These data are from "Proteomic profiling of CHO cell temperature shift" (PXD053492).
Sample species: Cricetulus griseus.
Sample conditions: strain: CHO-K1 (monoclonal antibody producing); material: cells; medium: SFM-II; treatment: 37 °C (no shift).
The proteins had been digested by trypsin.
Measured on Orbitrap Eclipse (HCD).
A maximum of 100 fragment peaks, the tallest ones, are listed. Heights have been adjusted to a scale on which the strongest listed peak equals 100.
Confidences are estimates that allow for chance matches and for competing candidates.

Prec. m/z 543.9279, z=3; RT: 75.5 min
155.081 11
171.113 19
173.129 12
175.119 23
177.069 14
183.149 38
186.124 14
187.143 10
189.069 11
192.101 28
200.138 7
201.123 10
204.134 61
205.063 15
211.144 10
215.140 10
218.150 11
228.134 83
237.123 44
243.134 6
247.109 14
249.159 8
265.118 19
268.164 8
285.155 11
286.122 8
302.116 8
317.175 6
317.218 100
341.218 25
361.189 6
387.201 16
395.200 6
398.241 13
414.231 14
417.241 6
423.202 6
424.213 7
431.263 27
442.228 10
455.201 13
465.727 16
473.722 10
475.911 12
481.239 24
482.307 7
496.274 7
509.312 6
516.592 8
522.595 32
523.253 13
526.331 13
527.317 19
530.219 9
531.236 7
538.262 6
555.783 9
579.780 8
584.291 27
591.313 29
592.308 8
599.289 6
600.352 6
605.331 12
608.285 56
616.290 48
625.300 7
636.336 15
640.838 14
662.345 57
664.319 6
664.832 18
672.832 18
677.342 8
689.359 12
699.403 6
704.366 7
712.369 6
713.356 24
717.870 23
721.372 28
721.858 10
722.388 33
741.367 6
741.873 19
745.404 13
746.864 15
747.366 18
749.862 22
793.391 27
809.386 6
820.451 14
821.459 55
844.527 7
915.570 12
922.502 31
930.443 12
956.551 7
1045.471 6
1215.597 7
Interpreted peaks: 175.12 (y1 +R) | 417.24 (y3 +IE) | 591.31 (y5 +SS) | 662.35 (y6 +A) | 793.39 (y7 +M) | 930.44 (y8 +H) | 465.73 (y8^2) | 1045.47 (y9 +D) | 579.78 (y10^2 +L) | 608.29 (y11^2 +G) | 664.83 (y12^2 +I) | 713.36 (y13^2 +P) | 475.91 (y13^3) | 741.87 (y14^2 +G) | 205.06 (b2 +M(+15.99)G) | 302.12 (b3 +P) | 599.29 (y11-18^2) | 704.37 (y13-18^2) | 636.34 (b7-64) | 177.07 (a2) | 522.60 (prec-64^3) | 268.16 (int GPI) | 496.27 (int PIGLD)
Potential peptides: {"M(+15.99)GPIGLDHMASSIER": 0.85, "M(+15.99)GPLGLDHMASSIER": 0.15}
The sequence fits with Ile and with Leu.
Chemical formula: C67H112N20O23S2 | Calculated mass: 1628.7651 Da | Error: -2.0 ppm | Backbone bonds with an ion: 12 of 14 | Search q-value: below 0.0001 | Observed mass: 1628.762 Da | Order taken from the database: I13-E14